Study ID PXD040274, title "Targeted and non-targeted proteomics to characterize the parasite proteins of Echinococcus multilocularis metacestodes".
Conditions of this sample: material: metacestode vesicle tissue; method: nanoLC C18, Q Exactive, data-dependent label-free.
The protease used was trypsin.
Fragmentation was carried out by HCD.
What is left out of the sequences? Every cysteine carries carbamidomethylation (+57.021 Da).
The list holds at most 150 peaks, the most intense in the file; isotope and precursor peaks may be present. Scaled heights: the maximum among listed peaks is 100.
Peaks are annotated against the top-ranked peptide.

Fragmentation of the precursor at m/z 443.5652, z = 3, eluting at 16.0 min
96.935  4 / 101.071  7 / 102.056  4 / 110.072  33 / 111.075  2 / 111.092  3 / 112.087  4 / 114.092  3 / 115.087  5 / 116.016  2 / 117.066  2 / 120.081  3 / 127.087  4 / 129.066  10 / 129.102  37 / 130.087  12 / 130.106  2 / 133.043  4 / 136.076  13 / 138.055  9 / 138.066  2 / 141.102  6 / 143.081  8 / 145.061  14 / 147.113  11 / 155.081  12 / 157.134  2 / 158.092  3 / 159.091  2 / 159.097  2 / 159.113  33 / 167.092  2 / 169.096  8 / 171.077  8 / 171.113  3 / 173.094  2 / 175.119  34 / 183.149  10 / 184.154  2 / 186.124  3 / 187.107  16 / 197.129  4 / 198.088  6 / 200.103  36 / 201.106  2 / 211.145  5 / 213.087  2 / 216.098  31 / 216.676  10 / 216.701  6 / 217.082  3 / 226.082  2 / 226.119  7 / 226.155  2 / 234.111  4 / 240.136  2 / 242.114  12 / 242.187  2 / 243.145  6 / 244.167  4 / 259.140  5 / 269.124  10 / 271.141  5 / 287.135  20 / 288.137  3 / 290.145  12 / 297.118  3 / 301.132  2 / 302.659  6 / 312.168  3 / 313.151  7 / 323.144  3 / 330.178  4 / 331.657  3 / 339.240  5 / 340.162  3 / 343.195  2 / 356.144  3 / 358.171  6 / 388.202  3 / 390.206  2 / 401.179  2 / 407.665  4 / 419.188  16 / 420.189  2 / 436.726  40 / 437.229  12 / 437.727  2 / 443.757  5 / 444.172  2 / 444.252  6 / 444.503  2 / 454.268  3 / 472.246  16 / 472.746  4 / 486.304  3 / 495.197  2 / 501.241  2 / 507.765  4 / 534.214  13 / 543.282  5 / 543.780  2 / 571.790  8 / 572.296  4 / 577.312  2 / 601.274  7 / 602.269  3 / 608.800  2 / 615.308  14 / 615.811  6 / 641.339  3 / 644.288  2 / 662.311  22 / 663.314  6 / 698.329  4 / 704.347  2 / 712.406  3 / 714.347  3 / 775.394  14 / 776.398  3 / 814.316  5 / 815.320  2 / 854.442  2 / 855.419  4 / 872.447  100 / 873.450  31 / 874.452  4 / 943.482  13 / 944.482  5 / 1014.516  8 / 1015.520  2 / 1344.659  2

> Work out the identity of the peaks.
175.119 [y1] | 290.145 [y2] | 419.188 [y3] | 534.214 [y4] | 662.311 [y5] | 331.657 [y5^2] | 775.394 [y6] | 388.202 [y6^2] | 872.447 [y7] | 436.726 [y7^2] | 943.482 [y8] | 472.246 [y8^2] | 1014.516 [y9] | 507.765 [y9^2] | 543.282 [y10^2] | 571.790 [y11^2] | 615.308 [y12^2] | 187.107 [b2] | 158.092 [y1-NH3] | 401.179 [y3-H2O] | 323.144 [y5-NH3^2] | 854.442 [y7-H2O] | 855.419 [y7-NH3] | 169.096 [b2-H2O] | 226.119 [b3-H2O] | 159.113 [a2] | 101.071 [GA-CO internal] | 115.087 [AA-CO internal] | 117.066 [SG-CO internal] | 129.066 [GA internal] | 143.081 [AA internal] | 145.061 [SG internal] | 183.149 [PL-CO internal] | 198.088 [SGA-H2O internal] | 200.103 [GAA internal] | 211.145 [PL internal] | 216.098 [SGA internal] | 240.136 [AAP internal] | 242.187 [LK internal] | 271.141 [GAAA internal] | 287.135 [SGAA internal] | 339.240 [PLK internal] | 454.268 [PLKD internal] | 698.329 [PLKDED internal] | 102.056 [imm(E)] | 112.087 [imm(R-NH3)] | 184.154 [PL-CO internal iso1] | 201.106 [GAA internal iso1] | 288.137 [SGAA internal iso1] | 420.189 [y3 iso1] | 437.229 [y7^2 iso1] | 437.727 [y7^2 iso2] | 472.746 [y8^2 iso1] | 543.780 [y10^2 iso1] | 572.296 [y11^2 iso1] | 615.811 [y12^2 iso1] | 663.314 [y5 iso1] | 776.398 [y6 iso1] | 873.450 [y7 iso1] | 874.452 [y7 iso2] | 944.482 [y8 iso1] | 1015.520 [y9 iso1]

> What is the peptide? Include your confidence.
VSGAAAPLKDEDR - 0.99

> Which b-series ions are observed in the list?
b2.

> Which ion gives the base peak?
Identity of m/z 872.447: y7 - the last 7 residues (PLKDEDR), charge 1+.